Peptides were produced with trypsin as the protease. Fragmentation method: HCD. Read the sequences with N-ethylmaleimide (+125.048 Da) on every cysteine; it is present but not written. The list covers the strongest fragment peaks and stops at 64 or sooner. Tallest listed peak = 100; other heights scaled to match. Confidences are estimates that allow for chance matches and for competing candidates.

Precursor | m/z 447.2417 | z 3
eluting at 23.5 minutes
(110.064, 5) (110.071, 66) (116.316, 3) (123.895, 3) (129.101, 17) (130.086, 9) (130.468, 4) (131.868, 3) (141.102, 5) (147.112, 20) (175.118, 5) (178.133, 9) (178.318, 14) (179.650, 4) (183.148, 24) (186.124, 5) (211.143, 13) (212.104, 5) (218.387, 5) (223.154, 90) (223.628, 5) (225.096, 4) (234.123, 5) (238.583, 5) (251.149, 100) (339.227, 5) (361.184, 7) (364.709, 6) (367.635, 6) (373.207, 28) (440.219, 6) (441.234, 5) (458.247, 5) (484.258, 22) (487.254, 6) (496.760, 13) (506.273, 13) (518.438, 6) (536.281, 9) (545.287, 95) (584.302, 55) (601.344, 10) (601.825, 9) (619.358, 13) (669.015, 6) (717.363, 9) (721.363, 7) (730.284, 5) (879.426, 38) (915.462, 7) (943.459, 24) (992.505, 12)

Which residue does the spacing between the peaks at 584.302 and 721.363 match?
The gap amounts to 137.061; the matching residue is histidine (H) at residue mass 137.059.

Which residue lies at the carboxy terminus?
Residue: lysine (K).

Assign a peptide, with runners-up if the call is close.
1) HLPLASHPNPEK (confidence 99%)

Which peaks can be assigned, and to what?
110.071 [immonium H], 129.101 [y1-H2O+], 130.086 [y1-NH3+], 147.112 [y1+], 183.148 [int(LP-CO)], 211.143 [int(LP)], 212.104 [int(PN)], 223.154 [a2+], 225.096 [int(SH)], 251.149 [b2+], 361.184 [y6++], 373.207 [y3+], 440.219 [y8++], 441.234 [precursor-H2O+++], 484.258 [b9++], 487.254 [y4+], 496.760 [y9++], 506.273 [int(PLASH)], 536.281 [y10-H2O++], 545.287 [y10++], 584.302 [y5+], 601.344 [b6-H2O+], 601.825 [y11++], 619.358 [b6+], 721.363 [y6+], 879.426 [y8+], 992.505 [y9+]

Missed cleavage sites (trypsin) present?
None were missed.

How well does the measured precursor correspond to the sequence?
The calculated m/z comes out at 447.2421, for an error of -0.9 ppm.